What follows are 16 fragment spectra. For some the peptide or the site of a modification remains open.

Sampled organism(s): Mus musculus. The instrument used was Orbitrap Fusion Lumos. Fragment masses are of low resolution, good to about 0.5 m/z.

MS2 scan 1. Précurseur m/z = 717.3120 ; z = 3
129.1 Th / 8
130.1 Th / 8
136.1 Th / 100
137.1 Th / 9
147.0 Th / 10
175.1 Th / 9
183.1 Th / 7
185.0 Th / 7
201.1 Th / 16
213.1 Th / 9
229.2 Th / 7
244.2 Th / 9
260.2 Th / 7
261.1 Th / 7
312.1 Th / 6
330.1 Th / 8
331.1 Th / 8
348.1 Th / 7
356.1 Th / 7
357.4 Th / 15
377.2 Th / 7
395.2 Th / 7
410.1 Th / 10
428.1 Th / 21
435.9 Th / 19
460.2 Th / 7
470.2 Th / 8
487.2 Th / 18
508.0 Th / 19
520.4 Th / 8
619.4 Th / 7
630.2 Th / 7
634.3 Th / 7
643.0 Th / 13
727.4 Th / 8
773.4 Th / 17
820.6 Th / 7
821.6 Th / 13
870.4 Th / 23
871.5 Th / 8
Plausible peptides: unknown

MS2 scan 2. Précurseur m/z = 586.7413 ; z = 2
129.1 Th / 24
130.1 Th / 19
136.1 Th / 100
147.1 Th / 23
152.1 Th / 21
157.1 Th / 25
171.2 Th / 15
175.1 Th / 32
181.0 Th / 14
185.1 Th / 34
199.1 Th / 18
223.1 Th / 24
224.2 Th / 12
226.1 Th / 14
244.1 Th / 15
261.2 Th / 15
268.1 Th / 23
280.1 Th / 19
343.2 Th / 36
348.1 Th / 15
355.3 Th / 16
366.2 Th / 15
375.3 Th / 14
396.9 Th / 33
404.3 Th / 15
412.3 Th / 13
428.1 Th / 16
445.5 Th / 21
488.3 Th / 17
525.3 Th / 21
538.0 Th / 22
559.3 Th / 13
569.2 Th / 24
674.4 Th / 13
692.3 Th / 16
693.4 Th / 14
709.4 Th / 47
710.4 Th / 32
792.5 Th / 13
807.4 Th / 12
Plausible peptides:
1. SPT[Phospho]PSLS[Phospho]PAR, 0.75
2. S[Phospho]PTPSLS[Phospho]PAR, 0.25
The peaks do not settle the modification site.
Identified fragments under the best match: 157.1 (a2 or y1-H2O); 175.1 (y1); 185.1 (b2); 268.1 (b3-H3PO4); 343.2 (y3); 348.1 (b3-H2O); 366.2 (b3); 404.3 (y7++); 412.3 (y4-H3PO4); 525.3 (y5-H3PO4); 538.0 (precursor-H3PO4++); 692.3 (y6-H2O); 709.4 (y7-H3PO4); 807.4 (y7)

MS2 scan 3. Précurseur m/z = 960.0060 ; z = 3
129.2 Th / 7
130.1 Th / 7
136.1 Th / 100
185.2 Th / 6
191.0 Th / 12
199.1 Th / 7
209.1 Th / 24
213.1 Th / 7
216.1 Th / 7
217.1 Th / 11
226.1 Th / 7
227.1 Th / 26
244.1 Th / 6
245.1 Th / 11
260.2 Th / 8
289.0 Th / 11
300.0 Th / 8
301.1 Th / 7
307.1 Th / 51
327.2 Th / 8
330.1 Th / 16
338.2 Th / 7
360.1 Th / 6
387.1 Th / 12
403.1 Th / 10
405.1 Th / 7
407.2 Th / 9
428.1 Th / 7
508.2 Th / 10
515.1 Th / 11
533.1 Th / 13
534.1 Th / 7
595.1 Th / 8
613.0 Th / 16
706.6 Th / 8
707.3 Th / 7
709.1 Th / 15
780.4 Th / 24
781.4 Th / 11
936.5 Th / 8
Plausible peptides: no reliable match

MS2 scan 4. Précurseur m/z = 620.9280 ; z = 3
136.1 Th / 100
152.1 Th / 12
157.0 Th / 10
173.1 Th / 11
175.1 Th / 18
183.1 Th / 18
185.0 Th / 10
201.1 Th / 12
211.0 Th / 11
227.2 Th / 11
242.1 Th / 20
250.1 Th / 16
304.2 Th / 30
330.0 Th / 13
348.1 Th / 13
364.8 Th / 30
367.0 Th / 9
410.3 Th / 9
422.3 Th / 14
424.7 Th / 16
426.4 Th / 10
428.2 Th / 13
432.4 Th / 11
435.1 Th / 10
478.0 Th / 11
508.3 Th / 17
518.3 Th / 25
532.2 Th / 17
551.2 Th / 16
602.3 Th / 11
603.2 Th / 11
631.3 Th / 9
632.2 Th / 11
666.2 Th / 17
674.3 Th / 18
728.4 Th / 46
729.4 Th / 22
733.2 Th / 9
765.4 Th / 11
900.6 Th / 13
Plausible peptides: none found

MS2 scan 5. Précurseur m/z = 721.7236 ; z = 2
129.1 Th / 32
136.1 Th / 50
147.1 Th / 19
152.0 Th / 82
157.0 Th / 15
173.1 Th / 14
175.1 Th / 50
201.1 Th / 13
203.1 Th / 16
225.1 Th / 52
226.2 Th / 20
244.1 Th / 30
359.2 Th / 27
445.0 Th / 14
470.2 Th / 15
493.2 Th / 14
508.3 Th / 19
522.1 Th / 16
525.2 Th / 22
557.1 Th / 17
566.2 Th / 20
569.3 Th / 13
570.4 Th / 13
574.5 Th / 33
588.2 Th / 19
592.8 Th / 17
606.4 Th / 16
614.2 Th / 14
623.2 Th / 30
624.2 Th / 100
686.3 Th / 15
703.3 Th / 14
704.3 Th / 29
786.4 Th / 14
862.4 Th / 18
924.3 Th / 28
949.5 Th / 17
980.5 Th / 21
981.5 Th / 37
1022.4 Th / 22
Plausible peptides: no peptide assigned

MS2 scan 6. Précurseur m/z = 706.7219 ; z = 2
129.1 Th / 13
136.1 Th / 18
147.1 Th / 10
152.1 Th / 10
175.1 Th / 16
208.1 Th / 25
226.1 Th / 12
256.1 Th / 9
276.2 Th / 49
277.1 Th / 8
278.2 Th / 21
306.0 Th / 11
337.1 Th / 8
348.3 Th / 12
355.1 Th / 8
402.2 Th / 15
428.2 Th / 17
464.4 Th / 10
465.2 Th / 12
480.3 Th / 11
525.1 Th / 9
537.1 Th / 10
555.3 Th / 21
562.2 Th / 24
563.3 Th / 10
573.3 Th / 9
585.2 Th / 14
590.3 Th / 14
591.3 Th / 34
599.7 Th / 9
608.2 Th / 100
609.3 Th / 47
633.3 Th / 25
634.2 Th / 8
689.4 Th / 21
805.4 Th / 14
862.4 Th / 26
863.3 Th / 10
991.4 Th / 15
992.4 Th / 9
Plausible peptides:
1. S[Phospho]S[Phospho]SEGGDAGNDTR, 0.40
2. S[Phospho]SS[Phospho]EGGDAGNDTR, 0.30
3. SS[Phospho]S[Phospho]EGGDAGNDTR, 0.25
The peaks do not settle the modification site.
Identified fragments under the best match: 175.1 (y1); 276.2 (y2); 562.2 (y5); 563.3 (y5 isotope); 608.2 (b5); 609.3 (b5 isotope); 633.3 (y6); 634.2 (y6 isotope); 805.4 (y8); 862.4 (y9); 863.3 (y9 isotope); 991.4 (y10); 992.4 (y10 isotope)

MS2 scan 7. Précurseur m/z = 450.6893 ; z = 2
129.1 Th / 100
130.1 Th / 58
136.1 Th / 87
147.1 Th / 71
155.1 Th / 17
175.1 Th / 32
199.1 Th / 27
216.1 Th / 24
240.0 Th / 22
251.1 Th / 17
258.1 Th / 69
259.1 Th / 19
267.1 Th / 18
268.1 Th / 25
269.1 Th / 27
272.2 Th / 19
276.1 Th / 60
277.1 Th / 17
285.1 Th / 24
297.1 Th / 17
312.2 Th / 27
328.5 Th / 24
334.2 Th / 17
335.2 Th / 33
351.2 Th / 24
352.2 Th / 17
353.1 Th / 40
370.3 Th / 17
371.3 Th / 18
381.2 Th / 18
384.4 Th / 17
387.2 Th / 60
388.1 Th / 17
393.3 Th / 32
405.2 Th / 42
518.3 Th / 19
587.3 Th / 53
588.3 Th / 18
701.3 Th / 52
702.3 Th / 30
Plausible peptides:
1. TNS[Phospho]LEEK, 0.85
2. something unlisted, 0.15
Identified fragments: 129.1 (y1-H2O); 147.1 (y1); 199.1 (b2-NH3); 216.1 (b2); 276.1 (y2); 285.1 (b3-H3PO4); 351.2 (y6-H3PO4++); 405.2 (y3); 518.3 (y4); 587.3 (y5-H3PO4); 588.3 (y5-H3PO4 isotope); 701.3 (y6-H3PO4); 702.3 (y6-H3PO4 isotope)

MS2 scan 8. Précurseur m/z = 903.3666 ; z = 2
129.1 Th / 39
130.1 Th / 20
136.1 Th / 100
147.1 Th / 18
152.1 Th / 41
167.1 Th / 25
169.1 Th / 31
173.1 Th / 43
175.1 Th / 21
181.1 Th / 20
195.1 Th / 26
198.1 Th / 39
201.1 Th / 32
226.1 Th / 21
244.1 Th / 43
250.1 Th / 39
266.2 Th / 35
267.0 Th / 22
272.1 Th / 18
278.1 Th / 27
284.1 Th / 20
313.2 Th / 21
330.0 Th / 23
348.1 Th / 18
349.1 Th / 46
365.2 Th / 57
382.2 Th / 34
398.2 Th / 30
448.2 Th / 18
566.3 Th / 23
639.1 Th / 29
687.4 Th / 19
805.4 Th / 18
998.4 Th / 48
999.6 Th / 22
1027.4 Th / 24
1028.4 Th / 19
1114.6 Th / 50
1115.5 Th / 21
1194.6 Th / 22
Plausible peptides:
1. AEQS[Phospho]PVSSDVEVSS[Phospho]PK, 0.85
2. AEQS[Phospho]PVSSDVEVS[Phospho]SPK, 0.10
The peaks do not settle the modification site.
Identified fragments under the best match: 129.1 (y1-H2O); 147.1 (y1); 173.1 (a2); 201.1 (b2); 226.1 (y2-H2O); 244.1 (y2); 313.2 (y3-H3PO4); 398.2 (b4-H3PO4); 1027.4 (y9); 1028.4 (y9 isotope); 1114.6 (y10)

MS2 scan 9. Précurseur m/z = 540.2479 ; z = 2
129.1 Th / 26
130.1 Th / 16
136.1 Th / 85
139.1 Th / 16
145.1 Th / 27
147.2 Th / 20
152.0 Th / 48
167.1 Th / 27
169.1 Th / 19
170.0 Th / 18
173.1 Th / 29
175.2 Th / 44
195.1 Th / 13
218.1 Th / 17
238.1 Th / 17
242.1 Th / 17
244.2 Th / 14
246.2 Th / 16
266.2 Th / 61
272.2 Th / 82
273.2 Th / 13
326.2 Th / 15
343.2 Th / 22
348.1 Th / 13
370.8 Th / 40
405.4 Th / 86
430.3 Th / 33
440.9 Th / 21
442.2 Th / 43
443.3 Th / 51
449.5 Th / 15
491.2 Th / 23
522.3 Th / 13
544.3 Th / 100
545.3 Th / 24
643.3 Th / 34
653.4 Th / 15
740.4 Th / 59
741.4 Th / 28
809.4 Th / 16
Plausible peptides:
1. TAS[Phospho]PVNSPAR, 0.99
Identified fragments: 145.1 (a2); 173.1 (b2); 175.2 (y1); 242.1 (b3-H3PO4); 246.2 (y2); 326.2 (y3-NH3); 343.2 (y3); 370.8 (y7++); 405.4 (y8-H3PO4++); 430.3 (y4); 440.9 (y9-H3PO4++); 491.2 (precursor-H3PO4++); 544.3 (y5); 545.3 (y5 isotope); 643.3 (y6); 740.4 (y7); 741.4 (y7 isotope); 809.4 (y8-H3PO4)

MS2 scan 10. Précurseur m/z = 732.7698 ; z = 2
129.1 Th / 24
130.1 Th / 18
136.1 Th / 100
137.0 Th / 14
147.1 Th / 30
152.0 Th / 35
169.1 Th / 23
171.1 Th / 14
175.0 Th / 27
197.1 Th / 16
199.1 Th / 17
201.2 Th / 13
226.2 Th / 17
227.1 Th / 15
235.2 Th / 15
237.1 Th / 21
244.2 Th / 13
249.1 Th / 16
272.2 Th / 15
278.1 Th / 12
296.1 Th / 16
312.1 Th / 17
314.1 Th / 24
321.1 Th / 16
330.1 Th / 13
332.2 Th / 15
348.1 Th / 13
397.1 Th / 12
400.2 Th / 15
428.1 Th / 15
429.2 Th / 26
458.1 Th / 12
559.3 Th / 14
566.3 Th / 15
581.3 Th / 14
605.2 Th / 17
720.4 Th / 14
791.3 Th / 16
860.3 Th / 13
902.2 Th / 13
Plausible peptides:
1. S[Phospho]EDDFADFHSSK, 0.99
Identified fragments: 129.1 (y1-H2O); 147.1 (y1); 199.1 (b2-H3PO4); 314.1 (b3-H3PO4); 321.1 (y3); 429.2 (b4-H3PO4); 458.1 (y4); 605.2 (y5); 720.4 (y6); 791.3 (y7); 860.3 (b7)

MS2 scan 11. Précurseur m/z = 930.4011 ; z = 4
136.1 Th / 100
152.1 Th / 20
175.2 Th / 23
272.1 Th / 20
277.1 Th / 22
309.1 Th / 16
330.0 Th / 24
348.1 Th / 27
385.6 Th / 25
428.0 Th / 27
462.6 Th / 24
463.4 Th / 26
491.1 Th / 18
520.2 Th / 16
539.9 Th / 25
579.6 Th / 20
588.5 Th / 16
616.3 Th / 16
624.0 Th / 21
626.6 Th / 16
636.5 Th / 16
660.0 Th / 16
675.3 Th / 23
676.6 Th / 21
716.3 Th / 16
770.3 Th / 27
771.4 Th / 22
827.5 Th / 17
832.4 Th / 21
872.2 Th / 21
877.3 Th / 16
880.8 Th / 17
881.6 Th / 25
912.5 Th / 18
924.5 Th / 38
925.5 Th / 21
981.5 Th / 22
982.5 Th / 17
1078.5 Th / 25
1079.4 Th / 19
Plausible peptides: unassigned

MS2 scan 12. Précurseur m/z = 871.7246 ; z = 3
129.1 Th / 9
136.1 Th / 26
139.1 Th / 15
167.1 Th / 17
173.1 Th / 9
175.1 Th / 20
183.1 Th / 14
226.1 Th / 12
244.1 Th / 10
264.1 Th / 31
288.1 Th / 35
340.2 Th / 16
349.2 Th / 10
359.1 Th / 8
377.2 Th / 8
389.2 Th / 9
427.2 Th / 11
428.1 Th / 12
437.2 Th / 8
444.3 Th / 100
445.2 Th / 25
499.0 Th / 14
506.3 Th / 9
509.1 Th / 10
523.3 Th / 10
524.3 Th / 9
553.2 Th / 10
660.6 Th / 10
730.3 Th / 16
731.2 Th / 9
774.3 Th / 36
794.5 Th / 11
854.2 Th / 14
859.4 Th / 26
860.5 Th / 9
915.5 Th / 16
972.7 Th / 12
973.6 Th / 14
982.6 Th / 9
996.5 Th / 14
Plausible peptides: unassigned

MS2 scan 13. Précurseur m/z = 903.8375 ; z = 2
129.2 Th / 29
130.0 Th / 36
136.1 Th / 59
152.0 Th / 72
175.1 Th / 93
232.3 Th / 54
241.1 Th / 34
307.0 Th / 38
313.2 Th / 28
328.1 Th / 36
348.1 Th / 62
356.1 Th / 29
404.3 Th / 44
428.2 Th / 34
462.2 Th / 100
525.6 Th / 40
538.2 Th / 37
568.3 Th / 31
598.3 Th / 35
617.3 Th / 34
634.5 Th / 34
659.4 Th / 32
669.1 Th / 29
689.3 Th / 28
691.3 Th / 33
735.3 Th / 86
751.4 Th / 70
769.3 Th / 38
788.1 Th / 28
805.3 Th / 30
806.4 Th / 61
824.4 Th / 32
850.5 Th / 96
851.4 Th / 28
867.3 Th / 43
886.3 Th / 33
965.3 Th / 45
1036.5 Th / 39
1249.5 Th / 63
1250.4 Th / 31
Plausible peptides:
1. TTQEGS[Phospho]SADDTGDTEGR, 0.40
2. TTQEGSS[Phospho]ADDTGDTEGR, 0.25
3. TT[Phospho]QEGSSADDTGDTEGR, 0.20
4. T[Phospho]TQEGSSADDTGDTEGR, 0.15
The peaks do not settle the modification site.
Identified fragments under the best match: 175.1 (y1 or a2); 232.3 (y2); 313.2 (b3-H2O); 462.2 (y4); 634.5 (y6); 735.3 (y7); 850.5 (y8); 851.4 (y8 isotope); 965.3 (y9); 1036.5 (y10); 1249.5 (y13-H3PO4); 1250.4 (y13-H3PO4 isotope)

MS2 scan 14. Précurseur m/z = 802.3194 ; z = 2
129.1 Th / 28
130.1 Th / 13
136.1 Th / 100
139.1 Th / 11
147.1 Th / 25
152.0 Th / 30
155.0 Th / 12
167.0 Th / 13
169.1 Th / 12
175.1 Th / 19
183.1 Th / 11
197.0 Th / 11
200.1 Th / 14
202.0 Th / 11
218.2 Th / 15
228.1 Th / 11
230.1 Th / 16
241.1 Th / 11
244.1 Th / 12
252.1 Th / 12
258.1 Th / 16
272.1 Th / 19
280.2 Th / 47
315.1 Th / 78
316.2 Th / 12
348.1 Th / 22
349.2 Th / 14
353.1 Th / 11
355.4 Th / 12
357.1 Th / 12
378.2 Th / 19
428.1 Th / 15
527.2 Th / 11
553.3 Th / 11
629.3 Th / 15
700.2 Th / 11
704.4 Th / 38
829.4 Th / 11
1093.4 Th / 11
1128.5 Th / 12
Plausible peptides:
1. S[Phospho]PLS[Phospho]TEEAGAADPAK, 0.65
2. S[Phospho]PLST[Phospho]EEAGAADPAK, 0.35
The peaks do not settle the modification site.
Identified fragments under the best match: 129.1 (y1-H2O); 147.1 (y1); 167.0 (b2-H3PO4); 200.1 (y2-H2O); 218.2 (y2); 280.2 (b3-H3PO4); 315.1 (y3); 378.2 (b3); 527.2 (b4-H2O); 629.3 (y7); 829.4 (y9); 1128.5 (y12-H3PO4)

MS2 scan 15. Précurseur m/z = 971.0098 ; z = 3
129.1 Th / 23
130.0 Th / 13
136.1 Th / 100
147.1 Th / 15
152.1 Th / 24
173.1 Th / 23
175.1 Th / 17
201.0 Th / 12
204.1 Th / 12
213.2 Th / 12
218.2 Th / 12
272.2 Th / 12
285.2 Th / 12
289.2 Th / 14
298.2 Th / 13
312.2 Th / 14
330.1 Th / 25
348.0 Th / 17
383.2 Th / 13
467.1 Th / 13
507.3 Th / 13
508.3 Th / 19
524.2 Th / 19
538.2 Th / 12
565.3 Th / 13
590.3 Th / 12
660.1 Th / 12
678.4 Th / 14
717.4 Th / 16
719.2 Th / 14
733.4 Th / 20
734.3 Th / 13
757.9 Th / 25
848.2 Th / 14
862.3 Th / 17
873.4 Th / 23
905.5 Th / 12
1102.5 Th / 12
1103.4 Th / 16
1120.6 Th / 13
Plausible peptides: no reliable match

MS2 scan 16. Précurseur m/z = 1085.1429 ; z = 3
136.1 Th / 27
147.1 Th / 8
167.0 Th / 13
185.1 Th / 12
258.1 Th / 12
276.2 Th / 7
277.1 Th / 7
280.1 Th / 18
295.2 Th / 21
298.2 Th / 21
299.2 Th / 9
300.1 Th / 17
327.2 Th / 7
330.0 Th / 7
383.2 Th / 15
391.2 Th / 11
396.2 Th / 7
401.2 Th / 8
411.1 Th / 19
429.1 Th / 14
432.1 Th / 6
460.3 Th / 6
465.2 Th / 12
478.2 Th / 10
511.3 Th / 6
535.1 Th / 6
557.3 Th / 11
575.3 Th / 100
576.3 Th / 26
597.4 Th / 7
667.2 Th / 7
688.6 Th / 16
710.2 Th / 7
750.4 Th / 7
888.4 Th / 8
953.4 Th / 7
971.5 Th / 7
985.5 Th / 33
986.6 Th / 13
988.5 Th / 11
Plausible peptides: unassigned